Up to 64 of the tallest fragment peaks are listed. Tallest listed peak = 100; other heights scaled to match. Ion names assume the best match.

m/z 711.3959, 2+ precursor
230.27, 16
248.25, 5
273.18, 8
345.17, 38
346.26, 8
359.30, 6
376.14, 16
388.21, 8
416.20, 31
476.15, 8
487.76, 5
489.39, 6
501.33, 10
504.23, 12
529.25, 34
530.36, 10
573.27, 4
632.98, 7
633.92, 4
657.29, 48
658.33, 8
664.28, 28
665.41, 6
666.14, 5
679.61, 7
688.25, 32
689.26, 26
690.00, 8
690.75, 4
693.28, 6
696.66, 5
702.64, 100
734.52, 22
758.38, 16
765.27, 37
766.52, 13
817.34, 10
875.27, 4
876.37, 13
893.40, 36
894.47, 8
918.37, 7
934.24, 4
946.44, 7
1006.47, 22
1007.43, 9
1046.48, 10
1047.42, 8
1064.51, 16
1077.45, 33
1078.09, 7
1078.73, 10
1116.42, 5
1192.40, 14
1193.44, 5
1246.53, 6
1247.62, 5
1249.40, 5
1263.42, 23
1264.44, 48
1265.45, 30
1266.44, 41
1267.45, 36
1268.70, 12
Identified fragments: 702.64 (p-H2O(2+)); 657.29 (b4); 345.17 (b1); 765.27 (y4); 893.40 (y5); 529.25 (b3); 1077.45 (y7); 416.20 (b2); 664.28 (y3); 1006.47 (y6); 376.14 (y1); 758.38 (b5); 876.37 (y5-NH3); 504.23 (y2); 530.36 (b3 isotope); 1046.48 (b7); 501.33 (a3); 1007.43 (y6 isotope); 894.47 (y5 isotope); 1047.42 (b7 isotope); 388.21 (a2); 658.33 (b4 isotope); 918.37 (b6); 665.41 (y3 isotope); 359.30 (y1-NH3)
Hits:
#1 (+229.16)-DALQTC(+57.02)QK(+229.16): 0.99
PTMs: a TMT 6/10/11-plex tag on the N-terminus, carbamidomethylation on C6 and a TMT 6/10/11-plex tag on K8
Monoisotopic mass: 1420.7750 Da
Precursor error: +1.6 ppm
Backbone bonds with an ion: 7 of 7
Precursor neutral mass: 1420.777 Da
Residues whose order the peaks leave open: none

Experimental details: Species in the dataset: Homo sapiens and Mus musculus. The sample: material: hippocampus; tmt channels: Ubqln2 knockout and wild type littermates mixed; method: TMT10-plex SPS-MS3, Orbitrap Fusion; fraction: 4. Proteins were cut into peptides with trypsin. Peptides were fragmented with CID. Fragment masses are of low resolution, good to about 0.5 m/z.